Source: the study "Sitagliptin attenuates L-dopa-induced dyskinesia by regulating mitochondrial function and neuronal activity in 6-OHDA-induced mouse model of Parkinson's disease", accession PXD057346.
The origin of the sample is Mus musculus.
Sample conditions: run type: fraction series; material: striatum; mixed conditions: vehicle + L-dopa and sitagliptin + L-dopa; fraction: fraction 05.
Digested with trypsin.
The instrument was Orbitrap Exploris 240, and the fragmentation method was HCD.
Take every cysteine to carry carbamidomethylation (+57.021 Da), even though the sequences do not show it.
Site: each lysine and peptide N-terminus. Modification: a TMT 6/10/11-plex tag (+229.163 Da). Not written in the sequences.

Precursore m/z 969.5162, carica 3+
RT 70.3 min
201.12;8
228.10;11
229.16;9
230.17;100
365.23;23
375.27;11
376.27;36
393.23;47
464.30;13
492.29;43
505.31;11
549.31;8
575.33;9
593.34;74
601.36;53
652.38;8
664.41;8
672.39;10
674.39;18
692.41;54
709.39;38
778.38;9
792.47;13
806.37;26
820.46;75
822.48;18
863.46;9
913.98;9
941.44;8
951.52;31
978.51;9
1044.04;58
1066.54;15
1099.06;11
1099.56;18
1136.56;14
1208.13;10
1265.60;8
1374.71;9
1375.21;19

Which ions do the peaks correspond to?
y1 +K (376.27) | y2 +E (505.31) | y3 +F (652.38) | y4 +G (709.39) | y5 +I (822.48) | y6 +E (951.52) | y7 +D (1066.54) | y11 2+ (863.46) | y12 2+ +T (913.98) | y14 2+ +PY (1044.04) | y17 2+ +TVQ (1208.13) | b1 +Y (393.23) | b2 +V (492.29) | b3 +T (593.34) | b4 +V (692.41) | b5 +Q (820.46) | b13 2+ (978.51) | y15-H2O 2+ (1099.06) | y15-NH3 2+ (1099.56) | b3-H2O (575.33) | b4-H2O (674.39) | a1 (365.23) | a2 (464.30) | a4 (664.41) | a5 (792.47) | internal VT (201.12) | tag ion (230.17)

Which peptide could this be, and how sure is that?
- YVTVQPYTSQSKDEIGFEK (confidence 99%)

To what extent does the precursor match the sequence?
The error is -14.2 ppm, given a calculated m/z of 969.5300.